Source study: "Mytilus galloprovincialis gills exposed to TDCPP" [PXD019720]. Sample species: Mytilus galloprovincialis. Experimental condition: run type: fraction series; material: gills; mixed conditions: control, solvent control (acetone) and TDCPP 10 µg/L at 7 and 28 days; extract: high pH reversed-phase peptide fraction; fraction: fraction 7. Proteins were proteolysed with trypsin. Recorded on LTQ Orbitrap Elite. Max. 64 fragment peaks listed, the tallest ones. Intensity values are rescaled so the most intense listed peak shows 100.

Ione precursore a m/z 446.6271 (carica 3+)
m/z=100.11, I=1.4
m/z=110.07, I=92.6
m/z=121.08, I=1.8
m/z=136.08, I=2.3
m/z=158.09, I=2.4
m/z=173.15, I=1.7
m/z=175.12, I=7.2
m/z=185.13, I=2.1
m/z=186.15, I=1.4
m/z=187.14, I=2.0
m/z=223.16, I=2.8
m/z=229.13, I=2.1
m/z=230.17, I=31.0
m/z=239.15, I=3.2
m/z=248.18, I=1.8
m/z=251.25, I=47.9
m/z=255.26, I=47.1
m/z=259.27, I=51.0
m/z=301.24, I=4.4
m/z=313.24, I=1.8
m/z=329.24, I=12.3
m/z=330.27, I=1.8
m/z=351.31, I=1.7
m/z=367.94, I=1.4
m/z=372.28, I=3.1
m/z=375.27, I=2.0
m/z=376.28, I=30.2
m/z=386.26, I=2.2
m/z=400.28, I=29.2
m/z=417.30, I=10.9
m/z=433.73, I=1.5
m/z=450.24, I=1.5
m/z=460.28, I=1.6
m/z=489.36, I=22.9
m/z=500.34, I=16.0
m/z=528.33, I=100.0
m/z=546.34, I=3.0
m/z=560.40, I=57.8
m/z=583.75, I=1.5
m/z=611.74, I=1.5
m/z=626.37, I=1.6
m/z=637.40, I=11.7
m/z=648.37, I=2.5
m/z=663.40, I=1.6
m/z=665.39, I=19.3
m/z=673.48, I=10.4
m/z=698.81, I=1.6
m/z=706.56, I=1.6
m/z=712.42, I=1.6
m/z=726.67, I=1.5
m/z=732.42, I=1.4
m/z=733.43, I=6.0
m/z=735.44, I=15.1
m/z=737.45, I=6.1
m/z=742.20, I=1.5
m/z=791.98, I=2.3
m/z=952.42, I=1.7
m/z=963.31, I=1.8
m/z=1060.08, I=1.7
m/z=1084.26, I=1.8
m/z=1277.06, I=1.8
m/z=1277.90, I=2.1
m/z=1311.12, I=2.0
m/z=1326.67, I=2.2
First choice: [TMT6plex]-VAQHIALK[TMT6plex]
Probability correct: 99%
Modified residues: a TMT 6/10/11-plex tag on the N-terminus and a TMT 6/10/11-plex tag on K8 | Formula: C56[13C]8H110N14[15N]2O14 | Bonds covered: 7 of 7 | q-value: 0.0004 | From protein: dual-specificity kinase (MGAL_10B045997, A0A8B6G6K2) | Protein positions: 207-214 | Species: Mytilus galloprovincialis | Order taken from the database: none
Fragment ions: {"110.07": "imm(H)", "185.13": "IA internal", "230.17": "cleaved tag", "301.24": "a1", "329.24": "b1", "372.28": "a2", "376.28": "y1", "400.28": "b2", "489.36": "y2", "500.34": "a3", "528.33": "b3", "560.40": "y3", "637.40": "a4", "648.37": "b4-NH3", "665.39": "b4", "673.48": "y4"}